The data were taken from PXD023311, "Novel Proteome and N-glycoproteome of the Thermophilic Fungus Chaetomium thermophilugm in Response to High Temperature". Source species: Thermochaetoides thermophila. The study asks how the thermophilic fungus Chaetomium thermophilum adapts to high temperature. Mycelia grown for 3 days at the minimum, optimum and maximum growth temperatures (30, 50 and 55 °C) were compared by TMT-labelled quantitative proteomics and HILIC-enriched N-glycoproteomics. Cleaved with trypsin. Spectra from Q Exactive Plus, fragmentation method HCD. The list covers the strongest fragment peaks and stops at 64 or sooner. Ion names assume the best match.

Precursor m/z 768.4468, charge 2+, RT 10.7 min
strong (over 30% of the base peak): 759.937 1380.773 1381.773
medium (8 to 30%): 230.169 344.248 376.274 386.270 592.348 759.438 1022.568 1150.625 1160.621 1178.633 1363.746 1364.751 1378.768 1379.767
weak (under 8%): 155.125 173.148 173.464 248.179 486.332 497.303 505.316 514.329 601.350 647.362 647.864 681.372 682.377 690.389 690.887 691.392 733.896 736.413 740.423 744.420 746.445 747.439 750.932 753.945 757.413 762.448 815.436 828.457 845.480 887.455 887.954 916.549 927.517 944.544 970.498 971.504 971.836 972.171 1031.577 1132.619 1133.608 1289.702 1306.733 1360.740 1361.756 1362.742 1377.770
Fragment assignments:
759.937 → precursor-NH3(2+)
230.169 → cleaved tag
1022.568 → y7
386.270 → b1
759.438 → precursor-H2O(2+)
376.274 → y1
1150.625 → y8
1160.621 → b8
592.348 → y3
1133.608 → y8-NH3
1132.619 → y8-H2O
514.329 → b2
944.544 → b6
762.448 → y5
486.332 → a2
505.316 → y2
845.480 → b5
497.303 → b2-NH3
828.457 → b5-NH3
927.517 → b6-NH3
1031.577 → b7
757.413 → b4-NH3
916.549 → a6
Proposed sequence: [+229.1629]-RQPYAVSEK[+229.1629] (confidence 0.99)
Mods: a TMT 6/10/11-plex tag on the N-terminus and a TMT 6/10/11-plex tag on K9 | Elemental formula: C63[13C]8H116N16[15N]2O19 | Explained intensity: 48% | From protein: 60S ribosomal protein L4-like protein (CTHT_0061540, G0SFC3) | Position in protein: 48-56 | Order taken from the database: P3-Y4